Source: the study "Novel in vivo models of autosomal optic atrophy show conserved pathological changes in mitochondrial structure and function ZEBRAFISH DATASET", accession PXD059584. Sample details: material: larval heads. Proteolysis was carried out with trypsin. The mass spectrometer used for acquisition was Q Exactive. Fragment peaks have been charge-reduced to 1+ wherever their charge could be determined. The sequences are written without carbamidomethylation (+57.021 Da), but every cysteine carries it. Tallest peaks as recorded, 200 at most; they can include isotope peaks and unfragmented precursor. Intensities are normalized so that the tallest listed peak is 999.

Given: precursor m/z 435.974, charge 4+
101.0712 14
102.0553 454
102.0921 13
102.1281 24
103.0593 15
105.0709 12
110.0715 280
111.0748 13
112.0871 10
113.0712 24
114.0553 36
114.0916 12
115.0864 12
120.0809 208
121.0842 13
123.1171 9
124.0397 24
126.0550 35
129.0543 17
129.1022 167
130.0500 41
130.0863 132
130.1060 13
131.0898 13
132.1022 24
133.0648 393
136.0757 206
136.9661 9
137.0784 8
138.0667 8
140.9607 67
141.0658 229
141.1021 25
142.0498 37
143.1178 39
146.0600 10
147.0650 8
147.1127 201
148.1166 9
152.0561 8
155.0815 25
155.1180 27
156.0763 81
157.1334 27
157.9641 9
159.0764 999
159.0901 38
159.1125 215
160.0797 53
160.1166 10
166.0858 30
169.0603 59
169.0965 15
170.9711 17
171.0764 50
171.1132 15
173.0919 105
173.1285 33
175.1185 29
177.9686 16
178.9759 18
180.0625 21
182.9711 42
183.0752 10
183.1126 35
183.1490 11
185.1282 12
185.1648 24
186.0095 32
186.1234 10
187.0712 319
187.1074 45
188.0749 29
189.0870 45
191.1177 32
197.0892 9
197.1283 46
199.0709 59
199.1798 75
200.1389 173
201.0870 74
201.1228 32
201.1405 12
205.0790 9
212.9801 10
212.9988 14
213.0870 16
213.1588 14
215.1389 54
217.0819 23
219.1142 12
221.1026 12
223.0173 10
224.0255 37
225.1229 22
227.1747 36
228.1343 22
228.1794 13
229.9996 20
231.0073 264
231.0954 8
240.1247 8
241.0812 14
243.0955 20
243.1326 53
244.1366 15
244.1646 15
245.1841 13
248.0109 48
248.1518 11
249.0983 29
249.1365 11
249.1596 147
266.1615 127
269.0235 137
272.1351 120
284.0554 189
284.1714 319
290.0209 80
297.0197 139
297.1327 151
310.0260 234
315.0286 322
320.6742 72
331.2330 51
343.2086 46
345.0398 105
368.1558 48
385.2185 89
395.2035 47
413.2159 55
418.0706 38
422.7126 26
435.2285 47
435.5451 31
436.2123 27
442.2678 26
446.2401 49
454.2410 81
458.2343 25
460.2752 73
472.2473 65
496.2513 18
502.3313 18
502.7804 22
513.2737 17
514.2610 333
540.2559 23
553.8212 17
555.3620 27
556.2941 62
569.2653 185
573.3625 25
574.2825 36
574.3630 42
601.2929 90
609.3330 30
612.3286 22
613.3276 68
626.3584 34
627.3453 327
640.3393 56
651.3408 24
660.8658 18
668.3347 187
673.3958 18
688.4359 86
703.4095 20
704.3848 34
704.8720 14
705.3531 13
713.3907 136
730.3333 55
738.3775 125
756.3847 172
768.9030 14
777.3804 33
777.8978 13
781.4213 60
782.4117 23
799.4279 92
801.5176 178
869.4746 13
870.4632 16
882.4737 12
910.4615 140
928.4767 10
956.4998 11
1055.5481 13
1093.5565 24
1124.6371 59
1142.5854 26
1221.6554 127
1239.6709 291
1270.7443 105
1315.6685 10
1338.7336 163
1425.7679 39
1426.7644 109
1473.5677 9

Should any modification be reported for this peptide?
Negative.

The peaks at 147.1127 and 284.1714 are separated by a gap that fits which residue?
Peak-to-peak difference 137.0587; matches histidine (H), residue mass 137.0589.

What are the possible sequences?
DAESVDRVLELTEHK
Certainty: 0.99
Other possibilities: nothing close

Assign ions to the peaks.
y1 = 147.11 | y2 = 284.17 | y3 = 413.22 | y4 = 514.26 | y5 = 627.35 | y6 = 756.38 | y7 = 869.47 | y9 = 1124.64 | y10 = 1239.67 | y11 = 1338.73 | y12 = 1425.77 | y12++ = 713.39 | b2 = 187.07 | y1-H2O = 129.10 | y1-NH3 = 130.09 | y2-H2O = 266.16 | y3-H2O = 395.20 | y4-H2O = 496.25 | y5-H2O = 609.33 | y6-H2O = 738.38 | y9-H2O++ = 553.82 | y10-H2O = 1221.66 | y11-H2O++ = 660.87 | y12-H2O++ = 704.38 | y12-NH3++ = 704.87 | y13-H2O++ = 768.90 | b2-H2O = 169.06 | a2 = 159.08 | int TEH = 368.16 | int SVDR = 458.23 | imm. E = 102.06 | imm. H = 110.07 | imm. R-NH3 = 112.09 | imm. E isotope = 103.06 | imm. H isotope = 111.07 | y1-H2O isotope = 130.11 | y1-NH3 isotope = 131.09 | y1 isotope = 148.12 | a2 isotope = 160.08 | b2 isotope = 188.07

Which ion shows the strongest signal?
m/z 159.0764 = a2; the first 2 residues (DA), charge 1+, minus CO.

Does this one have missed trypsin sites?
1, located after R7.

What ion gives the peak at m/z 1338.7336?
The ion at m/z 1338.7336 is y11, corresponding to the last 11 residues (VDRVLELTEHK), charge 1+.